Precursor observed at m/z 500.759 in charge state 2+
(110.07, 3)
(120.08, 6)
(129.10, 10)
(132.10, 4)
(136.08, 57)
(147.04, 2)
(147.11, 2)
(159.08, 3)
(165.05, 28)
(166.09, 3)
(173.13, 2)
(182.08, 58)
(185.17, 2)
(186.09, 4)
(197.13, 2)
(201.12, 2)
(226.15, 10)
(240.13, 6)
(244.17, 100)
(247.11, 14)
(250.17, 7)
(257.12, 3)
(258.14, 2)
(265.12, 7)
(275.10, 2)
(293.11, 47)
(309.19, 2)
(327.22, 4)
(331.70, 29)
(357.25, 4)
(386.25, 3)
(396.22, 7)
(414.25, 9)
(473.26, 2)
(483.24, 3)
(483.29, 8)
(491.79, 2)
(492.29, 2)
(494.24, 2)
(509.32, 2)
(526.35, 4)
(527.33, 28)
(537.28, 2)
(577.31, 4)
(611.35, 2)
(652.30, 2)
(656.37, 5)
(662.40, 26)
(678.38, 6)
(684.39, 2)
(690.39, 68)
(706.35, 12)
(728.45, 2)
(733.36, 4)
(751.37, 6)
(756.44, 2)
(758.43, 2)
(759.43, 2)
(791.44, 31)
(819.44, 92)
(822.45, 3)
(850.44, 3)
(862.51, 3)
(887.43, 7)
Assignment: LGRSIYEY
Est. probability: 99%
Theoretical neutral mass: 999.5025 Da | Bonds covered: 6 of 7 | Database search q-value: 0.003 | Residues whose order the peaks leave open: G2-R3
Labelled peaks:
182.08  y(1)
887.43  y(7)
327.22  b(3)
414.25  b(4)
527.33  b(5)
690.39  b(6)
819.44  b(7)
293.11  y(2)-H2O
509.32  b(5)-H2O
386.25  a(4)
662.40  a(6)
791.44  a(7)
173.13  internal SI-CO
201.12  internal SI
136.08  immonium Y

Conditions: Source species: Homo sapiens. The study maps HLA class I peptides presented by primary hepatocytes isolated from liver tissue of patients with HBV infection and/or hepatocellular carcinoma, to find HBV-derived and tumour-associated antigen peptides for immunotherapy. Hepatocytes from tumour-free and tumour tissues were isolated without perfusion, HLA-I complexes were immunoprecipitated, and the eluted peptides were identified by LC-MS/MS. The sample: extract: HLA-I bound peptides (immunoprecipitation). The peptides went into the measurement without being digested by a protease. Note that the data were acquired on Orbitrap Fusion Lumos with HCD fragmentation.